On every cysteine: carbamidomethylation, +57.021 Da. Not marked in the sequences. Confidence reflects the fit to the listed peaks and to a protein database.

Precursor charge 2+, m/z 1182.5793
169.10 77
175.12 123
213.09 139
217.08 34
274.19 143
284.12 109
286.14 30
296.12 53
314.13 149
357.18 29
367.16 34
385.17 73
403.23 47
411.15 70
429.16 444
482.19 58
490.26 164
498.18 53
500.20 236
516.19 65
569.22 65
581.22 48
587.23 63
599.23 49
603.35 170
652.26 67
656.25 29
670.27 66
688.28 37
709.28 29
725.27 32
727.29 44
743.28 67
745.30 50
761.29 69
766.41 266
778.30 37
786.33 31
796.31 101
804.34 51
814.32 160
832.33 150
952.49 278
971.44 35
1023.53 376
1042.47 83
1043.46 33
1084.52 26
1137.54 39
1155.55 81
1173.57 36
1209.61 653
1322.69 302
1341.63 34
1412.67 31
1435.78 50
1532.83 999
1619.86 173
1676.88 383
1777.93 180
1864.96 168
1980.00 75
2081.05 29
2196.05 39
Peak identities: 175.12 y1+; 274.19 y2+; 403.23 y3+; 490.26 y4+; 603.35 y5+; 766.41 y6+; 952.49 y7+; 1023.53 y8+; 1209.61 y9+; 1322.69 y10+; 1435.78 y11+; 1532.83 y12+; 1619.86 y13+; 1676.88 y14+; 1777.93 y15+; 1864.96 y16+; 1980.00 y17+; 2081.05 y18+; 2196.05 y19+; 169.10 b2+; 284.12 b3+; 385.17 b4+; 500.20 b5+; 587.23 b6+; 688.28 b7+; 745.30 b8+; 832.33 b9+; 1042.47 b11+; 1155.55 b12+; 1341.63 b13+; 1412.67 b14+; 367.16 b4-H2O+; 482.19 b5-H2O+; 569.22 b6-H2O+; 670.27 b7-H2O+; 727.29 b8-H2O+; 814.32 b9-H2O+; 1137.54 b12-H2O+; 357.18 a4+; 804.34 a9+; 1173.57 prec-H2O++; 213.09 PD internal; 217.08 DT internal; 296.12 PDT-H2O internal; 314.13 PDT internal; 429.16 PDTD internal; 516.19 PDTDS internal
Sequence: APDTDSTGSPIIWAWYLSEVR (firm)
PTMs: none
Mass error: +0.3 ppm
Intensity explained: 90%
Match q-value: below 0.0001
Protein: inorganic diphosphatase (Pden_3659, A1B882)
Residues: 9-29
Protein's organism: Paracoccus denitrificans
Neutral mass: 2363.144 Da
Order not shown by the fragments: A1-P2

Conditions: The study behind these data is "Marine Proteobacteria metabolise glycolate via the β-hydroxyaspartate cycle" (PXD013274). The sample was prepared from Paracoccus denitrificans PD1222. Recorded for this sample: strain: PD1222; material: cells; time: mid-exponential phase; extract: SDS lysate, tryptic peptides (SP3). Enzyme: trypsin. MS used: Q Exactive.